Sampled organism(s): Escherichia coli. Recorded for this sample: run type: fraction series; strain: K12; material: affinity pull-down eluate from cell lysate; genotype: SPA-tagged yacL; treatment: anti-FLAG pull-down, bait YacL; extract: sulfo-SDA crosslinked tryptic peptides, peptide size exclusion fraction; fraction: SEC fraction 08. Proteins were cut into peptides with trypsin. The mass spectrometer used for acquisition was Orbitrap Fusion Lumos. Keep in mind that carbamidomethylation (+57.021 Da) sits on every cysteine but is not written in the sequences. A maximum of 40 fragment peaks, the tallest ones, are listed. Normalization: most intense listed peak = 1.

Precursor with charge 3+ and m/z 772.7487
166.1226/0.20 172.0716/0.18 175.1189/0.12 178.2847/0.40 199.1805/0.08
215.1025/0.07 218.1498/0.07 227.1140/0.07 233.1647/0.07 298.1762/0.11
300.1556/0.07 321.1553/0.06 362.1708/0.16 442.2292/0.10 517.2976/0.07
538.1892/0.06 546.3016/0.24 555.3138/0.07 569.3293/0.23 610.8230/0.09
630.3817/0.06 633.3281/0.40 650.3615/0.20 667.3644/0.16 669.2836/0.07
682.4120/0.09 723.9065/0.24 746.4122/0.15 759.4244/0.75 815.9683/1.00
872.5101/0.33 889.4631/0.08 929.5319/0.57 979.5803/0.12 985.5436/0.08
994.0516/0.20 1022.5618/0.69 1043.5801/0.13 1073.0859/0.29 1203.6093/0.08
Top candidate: GNTGENLLALLEGRLDNVVYR
Assignment confidence: 0.99
Modified residues: none
Theoretical neutral mass: 2315.2234 Da
Error: +0.4 ppm
Explained intensity: 67%
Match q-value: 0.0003
Protein: Small ribosomal subunit protein uS4 (rpsD, P0A7W0)
Protein positions: 84-104
Measured neutral mass: 2315.224 Da
Peak annotations: 815.9683 is y14²⁺, 759.4244 is y13²⁺, 1022.5618 is y18²⁺, 929.5319 is y16²⁺, 872.5101 is y15²⁺, 1073.0859 is y19²⁺, 546.3016 is y9²⁺, 723.9065 is y12²⁺, 994.0516 is y17²⁺, 650.3615 is y5, 172.0716 is b2, 667.3644 is y11²⁺, 175.1189 is y1, 442.2292 is int LDNV, 610.8230 is y10²⁺, 1203.6093 is y10-NH3, 985.5436 is y17-NH3²⁺, 669.2836 is b7-NH3, 300.1556 is int LEG, 321.1553 is y2-NH3